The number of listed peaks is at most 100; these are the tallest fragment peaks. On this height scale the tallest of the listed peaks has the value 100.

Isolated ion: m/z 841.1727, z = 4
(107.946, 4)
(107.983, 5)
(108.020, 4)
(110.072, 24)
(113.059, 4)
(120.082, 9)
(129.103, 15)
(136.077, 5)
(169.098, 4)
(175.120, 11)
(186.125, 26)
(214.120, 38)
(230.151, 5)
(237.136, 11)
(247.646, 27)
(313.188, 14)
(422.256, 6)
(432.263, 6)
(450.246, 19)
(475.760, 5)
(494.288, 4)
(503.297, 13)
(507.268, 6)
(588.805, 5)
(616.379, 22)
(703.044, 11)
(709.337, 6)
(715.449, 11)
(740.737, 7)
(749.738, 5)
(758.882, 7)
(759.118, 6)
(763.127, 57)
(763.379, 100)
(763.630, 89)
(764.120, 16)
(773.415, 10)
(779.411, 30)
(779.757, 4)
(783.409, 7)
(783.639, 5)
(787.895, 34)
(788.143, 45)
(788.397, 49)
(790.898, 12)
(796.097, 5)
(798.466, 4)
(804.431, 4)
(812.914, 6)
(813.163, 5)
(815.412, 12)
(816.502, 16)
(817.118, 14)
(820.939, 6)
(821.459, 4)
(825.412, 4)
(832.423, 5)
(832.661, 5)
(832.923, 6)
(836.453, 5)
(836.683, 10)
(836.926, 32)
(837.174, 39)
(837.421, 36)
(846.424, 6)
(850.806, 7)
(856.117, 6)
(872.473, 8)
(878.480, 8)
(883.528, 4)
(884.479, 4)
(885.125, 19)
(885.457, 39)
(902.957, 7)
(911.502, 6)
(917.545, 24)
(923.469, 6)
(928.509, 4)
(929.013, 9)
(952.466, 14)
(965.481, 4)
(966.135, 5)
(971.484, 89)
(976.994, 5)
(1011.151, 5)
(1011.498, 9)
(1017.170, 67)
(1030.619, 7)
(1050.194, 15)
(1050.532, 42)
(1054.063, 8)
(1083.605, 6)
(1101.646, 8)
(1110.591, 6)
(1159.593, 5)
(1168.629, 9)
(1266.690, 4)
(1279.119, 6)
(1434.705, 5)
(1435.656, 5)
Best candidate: NVVHGSDSPASAGREINLFFSPEELVDYRR
Confidence in the match: 0.99
Mods: none
Molecular formula: C147H225N43O48
Calculated mass: 3360.6487 Da
Mass error: +3.9 ppm
Cleavages seen: 15 of 29
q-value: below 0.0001
Protein: Nucleoside diphosphate kinase (ndk, A0A1M6DXY8)
Protein positions: 112-141
Measured neutral mass: 3360.662 Da
Residues the ladder does not order: N1-V2, P9-N17, F19-S21, P22-E23, L25-D27
Assignments: 763.379 y27(4+) isotope, 971.484 y26(3+), 763.630 y27(4+) 2nd isotope, 1017.170 y27(3+), 763.127 y27(4+), 788.397 y28(4+) 2nd isotope, 788.143 y28(4+) isotope, 1050.532 y28(3+) isotope, 885.457 y23(3+) isotope, 837.174 p-NH3(4+) isotope, 214.120 b2, 837.421 b17-H2O(2+), 787.895 y28(4+), 836.926 p-NH3(4+), 247.646 y3(2+), 186.125 a2, 110.072 immonium H, 450.246 b4, 885.125 y23(3+), 1050.194 y28(3+), 952.466 y25(3+), 313.188 b3, 175.120 y1, 836.683 p-H2O(4+), 120.082 immonium F, 902.957 b18(2+), 422.256 a4, 507.268 b5, 709.337 b7, 846.424 b17(2+), 923.469 y24(3+), 856.117 y22(3+), 475.760 y7(2+), 136.077 immonium Y, 588.805 y9(2+), 1159.593 y9-NH3, 1434.705 b27(2+), 1011.151 b28(3+), 494.288 y3, 821.459 y6, 804.431 y6-NH3

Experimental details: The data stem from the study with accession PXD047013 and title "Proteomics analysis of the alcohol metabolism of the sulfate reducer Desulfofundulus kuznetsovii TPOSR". Organism(s): Desulfofundulus sp. TPOSR. Recorded for this sample: strain: TPOSR (DSM 110707); genome: GCF_011393055.1; material: cells; treatment: lactate (20 mM) as electron donor; time: mid-exponential phase. The digestion used trypsin. Fragmentation by HCD; spectra measured on Orbitrap Exploris 480.